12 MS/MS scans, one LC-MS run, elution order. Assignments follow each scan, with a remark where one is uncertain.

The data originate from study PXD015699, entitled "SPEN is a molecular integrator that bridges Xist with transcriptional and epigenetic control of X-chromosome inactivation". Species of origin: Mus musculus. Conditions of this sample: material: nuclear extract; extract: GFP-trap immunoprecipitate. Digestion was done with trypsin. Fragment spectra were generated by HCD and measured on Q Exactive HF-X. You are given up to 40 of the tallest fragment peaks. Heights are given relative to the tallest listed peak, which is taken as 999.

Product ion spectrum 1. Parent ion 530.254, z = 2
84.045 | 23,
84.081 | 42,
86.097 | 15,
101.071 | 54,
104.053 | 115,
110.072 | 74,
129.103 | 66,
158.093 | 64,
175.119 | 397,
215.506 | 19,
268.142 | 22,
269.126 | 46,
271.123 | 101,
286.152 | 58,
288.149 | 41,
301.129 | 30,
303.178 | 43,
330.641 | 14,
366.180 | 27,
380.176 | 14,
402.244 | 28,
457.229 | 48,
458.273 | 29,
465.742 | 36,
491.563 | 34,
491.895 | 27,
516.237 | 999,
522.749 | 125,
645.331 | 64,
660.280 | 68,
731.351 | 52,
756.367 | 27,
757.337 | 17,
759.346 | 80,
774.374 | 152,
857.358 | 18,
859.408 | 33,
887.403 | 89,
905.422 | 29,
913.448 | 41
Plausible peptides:
  M(ox)RE(-h2o)ENVQR 0.50
  none of these 0.50
Annotation:
84.045 | 23 immonium E-H2O,
84.081 | 42 ?,
86.097 | 15 ?,
101.071 | 54 immonium Q,
104.053 | 115 immonium M,
110.072 | 74 ?,
129.103 | 66 ?,
158.093 | 64 y1-NH3,
175.119 | 397 y1,
215.506 | 19 ?,
268.142 | 22 ?,
269.126 | 46 ?,
271.123 | 101 ?,
286.152 | 58 y2-NH3,
288.149 | 41 ?,
301.129 | 30 ?,
303.178 | 43 y2,
330.641 | 14 ?,
366.180 | 27 ?,
380.176 | 14 ?,
402.244 | 28 y3,
457.229 | 48 ?,
458.273 | 29 ?,
465.742 | 36 ?,
491.563 | 34 ?,
491.895 | 27 ?,
516.237 | 999 ?,
522.749 | 125 ?,
645.331 | 64 y5,
660.280 | 68 ?,
731.351 | 52 ?,
756.367 | 27 y6,
757.337 | 17 b6,
759.346 | 80 ?,
774.374 | 152 ?,
857.358 | 18 ?,
859.408 | 33 ?,
887.403 | 89 ?,
905.422 | 29 ?,
913.448 | 41 ?

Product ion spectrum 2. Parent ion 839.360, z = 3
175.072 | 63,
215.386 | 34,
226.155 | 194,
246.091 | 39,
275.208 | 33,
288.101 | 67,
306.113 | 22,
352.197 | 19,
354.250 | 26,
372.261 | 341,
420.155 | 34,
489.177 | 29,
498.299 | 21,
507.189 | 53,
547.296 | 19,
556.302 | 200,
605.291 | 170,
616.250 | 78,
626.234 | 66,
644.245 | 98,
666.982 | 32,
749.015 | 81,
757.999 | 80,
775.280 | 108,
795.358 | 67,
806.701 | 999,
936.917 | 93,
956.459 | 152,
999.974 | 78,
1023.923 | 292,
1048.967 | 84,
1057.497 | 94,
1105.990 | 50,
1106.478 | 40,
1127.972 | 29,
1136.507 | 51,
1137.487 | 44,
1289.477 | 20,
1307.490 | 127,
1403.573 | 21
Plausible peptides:
  SSMNSHMTQSTDNRQQSGS(ph)PKK 0.90
Annotation:
175.072 | 63 b2,
215.386 | 34 ?,
226.155 | 194 internal-PK,
246.091 | 39 internal-MN,
275.208 | 33 y2,
288.101 | 67 b3-H2O,
306.113 | 22 b3,
352.197 | 19 ?,
354.250 | 26 y3-H2O,
372.261 | 341 y3,
420.155 | 34 b4,
489.177 | 29 b5-H2O,
498.299 | 21 y5-H3PO4,
507.189 | 53 b5,
547.296 | 19 ?,
556.302 | 200 y10-H3PO4 2+,
605.291 | 170 y10 2+,
616.250 | 78 a6,
626.234 | 66 b6-H2O,
644.245 | 98 b6,
666.982 | 32 ?,
749.015 | 81 ?,
757.999 | 80 ?,
775.280 | 108 b7,
795.358 | 67 ?,
806.701 | 999 precursor-H3PO4 3+,
936.917 | 93 y16 2+,
956.459 | 152 y17-H3PO4 2+,
999.974 | 78 y18-H3PO4 2+,
1023.923 | 292 b19-H3PO4 2+,
1048.967 | 84 y18 2+,
1057.497 | 94 ?,
1105.990 | 50 y19 2+,
1106.478 | 40 ?,
1127.972 | 29 ?,
1136.507 | 51 b21-H3PO4 2+,
1137.487 | 44 ?,
1289.477 | 20 b12-H2O,
1307.490 | 127 b12,
1403.573 | 21 ?

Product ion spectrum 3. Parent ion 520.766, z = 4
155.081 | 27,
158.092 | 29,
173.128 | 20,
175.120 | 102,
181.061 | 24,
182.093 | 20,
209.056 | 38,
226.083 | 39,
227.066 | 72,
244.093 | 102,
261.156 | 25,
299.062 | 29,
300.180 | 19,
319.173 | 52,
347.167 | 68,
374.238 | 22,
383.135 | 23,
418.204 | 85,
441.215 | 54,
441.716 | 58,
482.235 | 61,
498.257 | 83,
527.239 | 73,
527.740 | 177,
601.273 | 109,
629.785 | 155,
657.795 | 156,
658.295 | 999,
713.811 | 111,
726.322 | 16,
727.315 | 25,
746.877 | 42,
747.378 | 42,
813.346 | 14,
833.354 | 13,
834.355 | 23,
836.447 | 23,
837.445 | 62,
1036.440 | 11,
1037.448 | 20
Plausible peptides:
  KIEFEEYDFFIIVSSGR with an M+1 precursor 0.30
  none of these 0.70
Annotation:
155.081 | 27 ?,
158.092 | 29 y1-NH3,
173.128 | 20 ?,
175.120 | 102 y1,
181.061 | 24 ?,
182.093 | 20 ?,
209.056 | 38 ?,
226.083 | 39 ?,
227.066 | 72 ?,
244.093 | 102 ?,
261.156 | 25 ?,
299.062 | 29 ?,
300.180 | 19 ?,
319.173 | 52 y3,
347.167 | 68 ?,
374.238 | 22 ?,
383.135 | 23 ?,
418.204 | 85 ?,
441.215 | 54 ?,
441.716 | 58 ?,
482.235 | 61 ?,
498.257 | 83 ?,
527.239 | 73 ?,
527.740 | 177 b8 2+,
601.273 | 109 b9 2+,
629.785 | 155 ?,
657.795 | 156 ?,
658.295 | 999 ?,
713.811 | 111 ?,
726.322 | 16 ?,
727.315 | 25 ?,
746.877 | 42 ?,
747.378 | 42 ?,
813.346 | 14 ?,
833.354 | 13 ?,
834.355 | 23 ?,
836.447 | 23 ?,
837.445 | 62 ?,
1036.440 | 11 ?,
1037.448 | 20 b8-NH3

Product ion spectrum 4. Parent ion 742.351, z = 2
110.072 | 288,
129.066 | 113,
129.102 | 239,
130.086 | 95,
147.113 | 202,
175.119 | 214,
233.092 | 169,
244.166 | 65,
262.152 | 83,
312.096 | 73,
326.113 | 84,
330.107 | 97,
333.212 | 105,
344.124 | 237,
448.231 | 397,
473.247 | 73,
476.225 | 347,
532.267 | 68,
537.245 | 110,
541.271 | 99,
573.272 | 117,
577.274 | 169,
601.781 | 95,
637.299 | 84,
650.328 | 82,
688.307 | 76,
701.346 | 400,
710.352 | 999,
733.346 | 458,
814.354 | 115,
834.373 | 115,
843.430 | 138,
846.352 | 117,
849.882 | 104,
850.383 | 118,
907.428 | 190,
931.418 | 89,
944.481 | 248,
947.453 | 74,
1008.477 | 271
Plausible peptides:
  (pyro)-EVAGHTEQLQM(ox)SR 0.70
  none of these 0.30
Annotation:
110.072 | 288 immonium H,
129.066 | 113 ?,
129.102 | 239 ?,
130.086 | 95 ?,
147.113 | 202 ?,
175.119 | 214 y1,
233.092 | 169 ?,
244.166 | 65 ?,
262.152 | 83 y2,
312.096 | 73 ?,
326.113 | 84 ?,
330.107 | 97 ?,
333.212 | 105 ?,
344.124 | 237 ?,
448.231 | 397 a5,
473.247 | 73 y4-CH4SO,
476.225 | 347 b5,
532.267 | 68 ?,
537.245 | 110 y4,
541.271 | 99 y9-CH4SO 2+,
573.272 | 117 y9 2+,
577.274 | 169 b6,
601.781 | 95 y10 2+,
637.299 | 84 y11 2+,
650.328 | 82 y5,
688.307 | 76 b7-H2O,
701.346 | 400 ?,
710.352 | 999 precursor-CH4SO 2+,
733.346 | 458 precursor-H2O 2+,
814.354 | 115 ?,
834.373 | 115 b8,
843.430 | 138 y7-CH4SO,
846.352 | 117 ?,
849.882 | 104 ?,
850.383 | 118 ?,
907.428 | 190 y7,
931.418 | 89 ?,
944.481 | 248 y8-CH4SO,
947.453 | 74 b9,
1008.477 | 271 y8

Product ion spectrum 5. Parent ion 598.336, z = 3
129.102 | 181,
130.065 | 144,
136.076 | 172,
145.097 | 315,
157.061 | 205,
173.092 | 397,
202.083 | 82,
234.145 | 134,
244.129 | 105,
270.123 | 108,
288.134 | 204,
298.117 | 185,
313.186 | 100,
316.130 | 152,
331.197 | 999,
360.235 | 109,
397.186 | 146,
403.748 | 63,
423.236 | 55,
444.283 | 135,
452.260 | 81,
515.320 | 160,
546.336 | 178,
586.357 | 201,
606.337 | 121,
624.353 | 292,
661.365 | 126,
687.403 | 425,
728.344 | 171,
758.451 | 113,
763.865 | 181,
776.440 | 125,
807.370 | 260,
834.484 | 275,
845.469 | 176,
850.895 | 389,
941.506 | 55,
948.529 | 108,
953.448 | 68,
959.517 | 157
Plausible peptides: none found

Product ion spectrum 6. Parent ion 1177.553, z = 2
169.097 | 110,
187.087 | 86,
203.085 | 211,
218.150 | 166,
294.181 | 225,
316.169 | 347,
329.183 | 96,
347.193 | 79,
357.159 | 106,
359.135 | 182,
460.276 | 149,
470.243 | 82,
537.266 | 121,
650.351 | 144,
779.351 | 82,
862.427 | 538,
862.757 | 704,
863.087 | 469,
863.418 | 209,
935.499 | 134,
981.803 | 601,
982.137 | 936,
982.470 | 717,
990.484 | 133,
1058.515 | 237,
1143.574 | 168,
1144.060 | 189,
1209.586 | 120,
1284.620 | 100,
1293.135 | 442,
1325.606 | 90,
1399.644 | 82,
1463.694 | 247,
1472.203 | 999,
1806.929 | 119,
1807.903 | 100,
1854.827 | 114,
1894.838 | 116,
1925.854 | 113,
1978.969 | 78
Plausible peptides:
  M(ox)ALLASNSCFIRCNE(-h2o)AGDIEAK 0.10
  M(ox)ALLASNS(-h2o)CFIRCNEAGDIEAK 0.10
  M(ox)ALLASNSCFIRCNEAGD(-h2o)IEAK 0.10
  M(ox)ALLAS(-h2o)NSCFIRCNEAGDIEAK 0.10
  none of these 0.60
Annotation for the leading candidate:
169.097 | 110 ?,
187.087 | 86 ?,
203.085 | 211 ?,
218.150 | 166 y2,
294.181 | 225 ?,
316.169 | 347 ?,
329.183 | 96 y3-H2O,
347.193 | 79 y3,
357.159 | 106 ?,
359.135 | 182 ?,
460.276 | 149 y4,
470.243 | 82 ?,
537.266 | 121 ?,
650.351 | 144 ?,
779.351 | 82 ?,
862.427 | 538 ?,
862.757 | 704 ?,
863.087 | 469 ?,
863.418 | 209 ?,
935.499 | 134 ?,
981.803 | 601 ?,
982.137 | 936 ?,
982.470 | 717 ?,
990.484 | 133 ?,
1058.515 | 237 ?,
1143.574 | 168 ?,
1144.060 | 189 ?,
1209.586 | 120 ?,
1284.620 | 100 ?,
1293.135 | 442 ?,
1325.606 | 90 ?,
1399.644 | 82 ?,
1463.694 | 247 ?,
1472.203 | 999 ?,
1806.929 | 119 ?,
1807.903 | 100 ?,
1854.827 | 114 ?,
1894.838 | 116 b18,
1925.854 | 113 ?,
1978.969 | 78 ?

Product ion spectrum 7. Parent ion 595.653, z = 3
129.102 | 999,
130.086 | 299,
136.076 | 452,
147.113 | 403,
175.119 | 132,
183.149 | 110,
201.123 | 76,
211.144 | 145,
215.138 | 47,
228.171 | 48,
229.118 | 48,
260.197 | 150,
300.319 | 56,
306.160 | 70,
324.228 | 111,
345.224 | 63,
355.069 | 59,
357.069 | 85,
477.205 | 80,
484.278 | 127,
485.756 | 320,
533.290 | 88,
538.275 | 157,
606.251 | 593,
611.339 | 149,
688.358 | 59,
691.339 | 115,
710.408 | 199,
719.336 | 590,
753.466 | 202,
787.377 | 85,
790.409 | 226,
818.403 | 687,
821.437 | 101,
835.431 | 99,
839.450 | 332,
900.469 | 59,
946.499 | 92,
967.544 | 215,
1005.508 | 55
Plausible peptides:
  (fo)-RYEEIVKEVSTYIK 0.80
  none of these 0.20
Annotation:
129.102 | 999 y1-H2O,
130.086 | 299 y1-NH3,
136.076 | 452 immonium Y,
147.113 | 403 y1,
175.119 | 132 ?,
183.149 | 110 ?,
201.123 | 76 internal-EV-CO,
211.144 | 145 ?,
215.138 | 47 ?,
228.171 | 48 internal-VK,
229.118 | 48 internal-EV,
260.197 | 150 y2,
300.319 | 56 ?,
306.160 | 70 ?,
324.228 | 111 ?,
345.224 | 63 ?,
355.069 | 59 ?,
357.069 | 85 ?,
477.205 | 80 b3,
484.278 | 127 y8 2+,
485.756 | 320 ?,
533.290 | 88 ?,
538.275 | 157 b8 2+,
606.251 | 593 b4,
611.339 | 149 y5,
688.358 | 59 ?,
691.339 | 115 a5,
710.408 | 199 y6,
719.336 | 590 b5,
753.466 | 202 ?,
787.377 | 85 ?,
790.409 | 226 a6,
818.403 | 687 b6,
821.437 | 101 y7-H2O,
835.431 | 99 ?,
839.450 | 332 y7,
900.469 | 59 ?,
946.499 | 92 b7,
967.544 | 215 y8,
1005.508 | 55 ?

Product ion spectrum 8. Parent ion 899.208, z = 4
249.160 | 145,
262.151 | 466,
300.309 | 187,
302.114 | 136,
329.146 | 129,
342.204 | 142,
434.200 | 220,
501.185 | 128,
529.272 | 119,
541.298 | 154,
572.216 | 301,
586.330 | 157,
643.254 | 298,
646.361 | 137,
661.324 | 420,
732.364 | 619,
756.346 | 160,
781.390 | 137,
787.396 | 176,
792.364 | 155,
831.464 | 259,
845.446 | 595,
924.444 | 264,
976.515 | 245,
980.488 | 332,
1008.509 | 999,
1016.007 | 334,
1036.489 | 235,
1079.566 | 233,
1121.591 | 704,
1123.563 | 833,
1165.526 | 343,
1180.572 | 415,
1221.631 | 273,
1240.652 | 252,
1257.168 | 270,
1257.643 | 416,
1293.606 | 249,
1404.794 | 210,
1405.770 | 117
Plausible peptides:
  QASSQKPAWKDGSTATCVLAVDNILYIANLGDSR with an M+1 precursor 0.90
Annotation:
249.160 | 145 ?,
262.151 | 466 y2,
300.309 | 187 ?,
302.114 | 136 ?,
329.146 | 129 internal-VDN,
342.204 | 142 ?,
434.200 | 220 y4,
501.185 | 128 ?,
529.272 | 119 y5-H2O,
541.298 | 154 ?,
572.216 | 301 ?,
586.330 | 157 ?,
643.254 | 298 ?,
646.361 | 137 ?,
661.324 | 420 y6,
732.364 | 619 y7,
756.346 | 160 ?,
781.390 | 137 b8-NH3,
787.396 | 176 ?,
792.364 | 155 ?,
831.464 | 259 ?,
845.446 | 595 y8,
924.444 | 264 ?,
976.515 | 245 ?,
980.488 | 332 b19 2+,
1008.509 | 999 y9,
1016.007 | 334 b20 2+,
1036.489 | 235 ?,
1079.566 | 233 ?,
1121.591 | 704 y10,
1123.563 | 833 ?,
1165.526 | 343 ?,
1180.572 | 415 ?,
1221.631 | 273 ?,
1240.652 | 252 ?,
1257.168 | 270 ?,
1257.643 | 416 ?,
1293.606 | 249 ?,
1404.794 | 210 ?,
1405.770 | 117 ?

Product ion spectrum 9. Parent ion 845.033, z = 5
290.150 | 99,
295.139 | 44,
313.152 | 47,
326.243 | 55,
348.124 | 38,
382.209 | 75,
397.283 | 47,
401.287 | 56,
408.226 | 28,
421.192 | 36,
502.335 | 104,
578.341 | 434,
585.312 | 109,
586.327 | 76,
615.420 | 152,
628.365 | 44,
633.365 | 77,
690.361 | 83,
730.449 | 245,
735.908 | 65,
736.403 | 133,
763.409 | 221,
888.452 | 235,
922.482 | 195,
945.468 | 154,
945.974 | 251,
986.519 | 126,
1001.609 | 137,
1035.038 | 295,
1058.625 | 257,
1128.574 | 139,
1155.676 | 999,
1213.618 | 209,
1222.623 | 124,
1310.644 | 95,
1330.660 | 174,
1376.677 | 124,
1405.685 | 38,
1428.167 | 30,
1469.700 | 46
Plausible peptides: unidentified

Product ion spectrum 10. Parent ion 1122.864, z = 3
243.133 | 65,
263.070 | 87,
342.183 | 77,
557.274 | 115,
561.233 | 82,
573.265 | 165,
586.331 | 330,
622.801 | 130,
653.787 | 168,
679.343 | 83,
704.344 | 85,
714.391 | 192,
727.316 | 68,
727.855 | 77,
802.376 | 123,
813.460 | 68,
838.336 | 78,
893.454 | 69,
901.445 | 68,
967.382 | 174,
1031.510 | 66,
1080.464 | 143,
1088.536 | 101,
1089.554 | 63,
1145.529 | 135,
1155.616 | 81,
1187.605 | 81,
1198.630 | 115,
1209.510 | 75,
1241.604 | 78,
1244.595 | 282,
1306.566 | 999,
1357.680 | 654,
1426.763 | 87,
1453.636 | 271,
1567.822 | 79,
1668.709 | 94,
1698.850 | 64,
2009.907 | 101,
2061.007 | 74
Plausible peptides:
  SDLRPGSTMEAVLPIMSQFP(ox)E(-h2o)IETCVECSAK 0.40
  none of these 0.60
Annotation:
243.133 | 65 internal-IE,
263.070 | 87 ?,
342.183 | 77 internal-PIM,
557.274 | 115 internal-PIMSQ,
561.233 | 82 ?,
573.265 | 165 b11 2+,
586.331 | 330 ?,
622.801 | 130 b12 2+,
653.787 | 168 y12 2+,
679.343 | 83 b13 2+,
704.344 | 85 internal-PIMSQF,
714.391 | 192 ?,
727.316 | 68 y13 2+,
727.855 | 77 ?,
802.376 | 123 ?,
813.460 | 68 ?,
838.336 | 78 ?,
893.454 | 69 b17 2+,
901.445 | 68 ?,
967.382 | 174 ?,
1031.510 | 66 ?,
1080.464 | 143 ?,
1088.536 | 101 ?,
1089.554 | 63 ?,
1145.529 | 135 b11,
1155.616 | 81 ?,
1187.605 | 81 ?,
1198.630 | 115 ?,
1209.510 | 75 ?,
1241.604 | 78 ?,
1244.595 | 282 b12,
1306.566 | 999 y12,
1357.680 | 654 b13,
1426.763 | 87 ?,
1453.636 | 271 y13,
1567.822 | 79 b15,
1668.709 | 94 y15,
1698.850 | 64 b16,
2009.907 | 101 y18,
2061.007 | 74 b19

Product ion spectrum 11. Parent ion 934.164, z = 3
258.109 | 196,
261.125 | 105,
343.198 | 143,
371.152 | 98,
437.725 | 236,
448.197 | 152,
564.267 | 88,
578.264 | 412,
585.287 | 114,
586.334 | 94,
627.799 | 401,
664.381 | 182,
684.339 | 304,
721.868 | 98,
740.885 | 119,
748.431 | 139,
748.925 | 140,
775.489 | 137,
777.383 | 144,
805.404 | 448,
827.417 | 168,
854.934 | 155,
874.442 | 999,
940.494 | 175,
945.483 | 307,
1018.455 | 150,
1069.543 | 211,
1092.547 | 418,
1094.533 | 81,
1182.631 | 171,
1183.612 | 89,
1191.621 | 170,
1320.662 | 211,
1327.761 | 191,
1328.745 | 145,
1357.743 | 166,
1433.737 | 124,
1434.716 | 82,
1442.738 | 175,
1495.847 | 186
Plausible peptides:
  PGTDLLKLKDFEPYLEILESYSTK with an M+1 precursor 0.90
Annotation:
258.109 | 196 ?,
261.125 | 105 ?,
343.198 | 143 ?,
371.152 | 98 b4,
437.725 | 236 ?,
448.197 | 152 ?,
564.267 | 88 ?,
578.264 | 412 ?,
585.287 | 114 y5,
586.334 | 94 ?,
627.799 | 401 ?,
664.381 | 182 ?,
684.339 | 304 ?,
721.868 | 98 y12 2+,
740.885 | 119 ?,
748.431 | 139 ?,
748.925 | 140 ?,
775.489 | 137 ?,
777.383 | 144 y13-H2O 2+,
805.404 | 448 ?,
827.417 | 168 y7,
854.934 | 155 ?,
874.442 | 999 ?,
940.494 | 175 y8,
945.483 | 307 ?,
1018.455 | 150 ?,
1069.543 | 211 y9,
1092.547 | 418 ?,
1094.533 | 81 ?,
1182.631 | 171 y10,
1183.612 | 89 ?,
1191.621 | 170 ?,
1320.662 | 211 ?,
1327.761 | 191 ?,
1328.745 | 145 ?,
1357.743 | 166 b12,
1433.737 | 124 ?,
1434.716 | 82 ?,
1442.738 | 175 y12,
1495.847 | 186 ?

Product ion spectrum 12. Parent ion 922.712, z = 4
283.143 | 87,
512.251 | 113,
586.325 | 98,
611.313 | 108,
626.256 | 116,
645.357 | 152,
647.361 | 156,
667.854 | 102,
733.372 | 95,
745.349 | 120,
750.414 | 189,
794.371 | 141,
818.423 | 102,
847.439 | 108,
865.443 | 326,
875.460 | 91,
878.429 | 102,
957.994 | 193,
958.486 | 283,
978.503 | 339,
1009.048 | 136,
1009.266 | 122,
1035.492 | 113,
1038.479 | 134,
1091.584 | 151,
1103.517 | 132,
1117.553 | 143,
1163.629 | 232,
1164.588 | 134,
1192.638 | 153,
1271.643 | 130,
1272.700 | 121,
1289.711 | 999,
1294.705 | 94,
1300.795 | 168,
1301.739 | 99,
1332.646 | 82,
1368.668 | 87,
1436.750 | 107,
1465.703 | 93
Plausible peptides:
  QTWLLLHMYDEDKVPDEHFPTLLDYLEGLR with an M+1 precursor 0.60
  none of these 0.40
Annotation:
283.143 | 87 ?,
512.251 | 113 b4-NH3,
586.325 | 98 ?,
611.313 | 108 ?,
626.256 | 116 internal-PDEHF,
645.357 | 152 y11 2+,
647.361 | 156 ?,
667.854 | 102 ?,
733.372 | 95 ?,
745.349 | 120 ?,
750.414 | 189 y6,
794.371 | 141 ?,
818.423 | 102 ?,
847.439 | 108 y7-H2O,
865.443 | 326 y7,
875.460 | 91 ?,
878.429 | 102 b14-NH3 2+,
957.994 | 193 y16 2+,
958.486 | 283 ?,
978.503 | 339 ?,
1009.048 | 136 ?,
1009.266 | 122 ?,
1035.492 | 113 ?,
1038.479 | 134 ?,
1091.584 | 151 ?,
1103.517 | 132 ?,
1117.553 | 143 ?,
1163.629 | 232 ?,
1164.588 | 134 ?,
1192.638 | 153 ?,
1271.643 | 130 ?,
1272.700 | 121 ?,
1289.711 | 999 y11,
1294.705 | 94 ?,
1300.795 | 168 ?,
1301.739 | 99 ?,
1332.646 | 82 y22 2+,
1368.668 | 87 ?,
1436.750 | 107 ?,
1465.703 | 93 ?